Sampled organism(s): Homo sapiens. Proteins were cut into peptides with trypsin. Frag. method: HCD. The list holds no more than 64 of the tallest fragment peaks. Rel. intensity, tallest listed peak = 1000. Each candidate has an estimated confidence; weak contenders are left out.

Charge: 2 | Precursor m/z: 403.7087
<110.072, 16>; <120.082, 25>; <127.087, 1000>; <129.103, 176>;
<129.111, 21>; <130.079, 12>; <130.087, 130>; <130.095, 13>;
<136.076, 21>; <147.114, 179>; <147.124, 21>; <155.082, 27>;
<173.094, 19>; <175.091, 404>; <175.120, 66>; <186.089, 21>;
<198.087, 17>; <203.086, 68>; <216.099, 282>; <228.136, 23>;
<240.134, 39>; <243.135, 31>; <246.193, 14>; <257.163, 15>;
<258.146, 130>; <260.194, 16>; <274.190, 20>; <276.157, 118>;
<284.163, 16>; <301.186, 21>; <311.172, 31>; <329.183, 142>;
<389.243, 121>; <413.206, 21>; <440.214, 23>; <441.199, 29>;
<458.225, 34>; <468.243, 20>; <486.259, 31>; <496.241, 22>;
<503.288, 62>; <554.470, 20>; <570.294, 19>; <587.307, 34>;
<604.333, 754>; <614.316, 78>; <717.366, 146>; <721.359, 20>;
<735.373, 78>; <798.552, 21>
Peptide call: AMTNLEK - almost certain
Molecular formula: C33H59N9O12S
Share of listed intensity explained: 64%
Bond coverage: 6 of 6
Source protein: Transcription factor SOX-5 (SOX5, P35711)
Protein positions: 596-602
Measured neutral mass: 805.403 Da
Order taken from the database: none
Assigned peaks: y5 at 604.33, a2 at 175.09, internal TN at 216.10, y1 at 147.11, y1-H2O at 129.10, y6-H2O at 717.37, internal TNL at 329.18, y2-H2O at 258.15, y1-NH3 at 130.09, y3 at 389.24, y2 at 276.16, y6 at 735.37, b2 at 203.09, y4 at 503.29, internal TNLE at 458.23, y5-NH3 at 587.31, internal LE at 243.14, y4-NH3 at 486.26, internal TNL-H2O at 311.17, internal NL at 228.14, internal TN-H2O at 198.09